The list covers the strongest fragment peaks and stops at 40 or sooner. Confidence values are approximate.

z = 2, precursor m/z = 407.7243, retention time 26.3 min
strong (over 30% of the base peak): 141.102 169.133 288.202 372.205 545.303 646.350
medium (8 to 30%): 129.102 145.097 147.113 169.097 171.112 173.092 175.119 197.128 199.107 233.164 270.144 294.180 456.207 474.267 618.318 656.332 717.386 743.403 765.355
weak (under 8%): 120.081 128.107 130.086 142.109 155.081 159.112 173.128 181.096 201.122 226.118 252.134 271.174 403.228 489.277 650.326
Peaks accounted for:
- 175.119: y1 +R
- 288.202: y2 +L
- 403.228: y3 +D
- 474.267: y4 +A
- 545.303: y5 +A
- 646.350: y6 +T
- 743.403: y7 +P
- 372.205: y7(2+)
- 169.097: b2 +AP
- 270.144: b3 +T
- 271.174: y2-17
- 252.134: b3-18
- 141.102: a2
- 145.097: int(TA-28)
- 155.081: int(TA-18)
- 171.112: int(PT-28)
- 173.092: int(TA)
- 181.096: int(PT-18)
- 199.107: int(PT)
- 456.207: int(PTAAD)
Candidates: {"APTAADLR": 0.99}
Mods: none
Molecular formula: C34H59N11O12
Theoretical neutral mass: 813.4345 Da
Precursor error: -0.5 ppm
Matched intensity: 70%
Backbone bonds with an ion: 7 of 7
Observed mass: 813.434 Da
Order taken from the database: none

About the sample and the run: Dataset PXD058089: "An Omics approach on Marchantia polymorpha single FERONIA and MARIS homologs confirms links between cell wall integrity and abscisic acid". The sample derives from Marchantia polymorpha. Cleaved with trypsin. Acquired on Q Exactive Plus with HCD.